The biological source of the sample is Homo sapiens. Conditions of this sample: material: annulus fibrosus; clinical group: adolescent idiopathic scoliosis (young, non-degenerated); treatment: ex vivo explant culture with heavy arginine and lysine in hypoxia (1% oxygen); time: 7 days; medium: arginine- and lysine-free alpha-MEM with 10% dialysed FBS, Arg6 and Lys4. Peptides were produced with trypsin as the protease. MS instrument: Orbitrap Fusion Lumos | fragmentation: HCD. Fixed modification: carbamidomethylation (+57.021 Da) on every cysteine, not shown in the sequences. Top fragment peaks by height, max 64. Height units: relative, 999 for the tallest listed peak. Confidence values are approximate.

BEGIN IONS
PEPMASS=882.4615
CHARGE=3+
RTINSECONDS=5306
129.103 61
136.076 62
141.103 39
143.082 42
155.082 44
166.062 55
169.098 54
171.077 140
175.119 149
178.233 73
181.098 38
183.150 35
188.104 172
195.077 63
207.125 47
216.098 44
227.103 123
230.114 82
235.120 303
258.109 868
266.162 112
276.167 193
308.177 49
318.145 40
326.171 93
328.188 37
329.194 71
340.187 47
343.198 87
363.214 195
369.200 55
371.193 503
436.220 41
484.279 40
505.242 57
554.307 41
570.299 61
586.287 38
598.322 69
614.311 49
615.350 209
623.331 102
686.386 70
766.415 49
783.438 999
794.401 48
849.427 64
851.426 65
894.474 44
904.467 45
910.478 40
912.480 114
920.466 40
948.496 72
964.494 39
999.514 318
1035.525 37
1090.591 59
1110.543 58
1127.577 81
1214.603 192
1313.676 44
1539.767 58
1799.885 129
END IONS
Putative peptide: [Carbamyl]-DVLLPHKPYPEVSQSEPAPLETR, 90%
PTMs: carbamylation on the N-terminus
Formula: C118H185N31O38
Calculated mass: 2644.3497 Da
Precursor mass error: +4.9 ppm
Matched intensity: 80%
Protein: Target of Nesh-SH3 (ABI3BP, Q7Z7G0)
Residues: 579-601
Precursor neutral mass: 2644.363 Da
Peaks accounted for: Imm-Y (136.076), internal PA-CO (141.103), internal PA (169.098), y1+ (175.119), internal SQ-CO (188.104), internal PH-CO (207.125), internal SQ (216.098), internal PE (227.103), a2+ (230.114), internal PH (235.120), b2+ (258.109), internal HK (266.162), y2+ (276.167), y5++ (308.177), internal PEV (326.171), internal PLE (340.187), a3+ (343.198), internal PHK (363.214), b3+ (371.193), b4+ (484.279), internal PYPEV (586.287), y5-NH3+ (598.322), y5+ (615.350), internal PHKPY (623.331), y6+ (686.386), y7-NH3+ (766.415), y7+ (783.438), y8-H2O+ (894.474), y8+ (912.480), y17++ (964.494), y9+ (999.514), y10-NH3+ (1110.543), y10+ (1127.577), y11+ (1214.603), y12+ (1313.676), y14+ (1539.767), y16+ (1799.885)